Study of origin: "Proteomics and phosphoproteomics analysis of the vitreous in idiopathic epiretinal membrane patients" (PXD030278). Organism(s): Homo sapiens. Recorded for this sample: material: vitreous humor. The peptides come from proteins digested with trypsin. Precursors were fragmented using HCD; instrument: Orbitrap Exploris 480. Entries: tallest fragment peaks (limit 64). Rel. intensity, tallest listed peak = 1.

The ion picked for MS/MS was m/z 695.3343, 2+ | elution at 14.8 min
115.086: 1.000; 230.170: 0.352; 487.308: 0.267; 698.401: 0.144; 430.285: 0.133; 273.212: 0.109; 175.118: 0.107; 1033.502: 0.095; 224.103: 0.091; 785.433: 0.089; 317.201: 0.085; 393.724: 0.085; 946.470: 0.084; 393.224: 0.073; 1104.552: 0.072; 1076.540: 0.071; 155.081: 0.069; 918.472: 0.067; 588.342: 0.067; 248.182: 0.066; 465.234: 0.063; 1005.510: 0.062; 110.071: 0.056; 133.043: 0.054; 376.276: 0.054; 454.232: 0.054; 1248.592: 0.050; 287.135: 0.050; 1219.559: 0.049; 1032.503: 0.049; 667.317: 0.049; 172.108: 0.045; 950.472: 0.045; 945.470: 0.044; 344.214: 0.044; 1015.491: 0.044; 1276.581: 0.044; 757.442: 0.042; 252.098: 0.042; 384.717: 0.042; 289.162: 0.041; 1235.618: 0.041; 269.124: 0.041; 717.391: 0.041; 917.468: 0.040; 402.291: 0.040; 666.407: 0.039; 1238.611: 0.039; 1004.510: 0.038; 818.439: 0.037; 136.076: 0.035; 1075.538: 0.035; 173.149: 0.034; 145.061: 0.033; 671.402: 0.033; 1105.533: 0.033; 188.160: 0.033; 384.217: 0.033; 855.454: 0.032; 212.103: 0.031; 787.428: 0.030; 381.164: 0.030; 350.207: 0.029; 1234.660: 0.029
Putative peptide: (+229.16)-SLGPNSC(+57.02)SANGP
Confidence: high
Molecular formula: C53[13C]4H93N16[15N]O21S
Intensity explained: 30%
Observed mass: 1388.654 Da
Cleavage: one end was not made by the enzyme
Residues the ladder does not order: P4-N5, N10-P12
Peak assignments:
133.04	immonium C(cam)
155.08	y2-H2O
230.17	intact tag
269.12	y3-H2O
287.14	y3
317.20	b1
402.29	a2
430.29	b2
487.31	b3
698.40	b5
757.44	a6
785.43	b6
917.47	a7
945.47	b7
1032.50	b8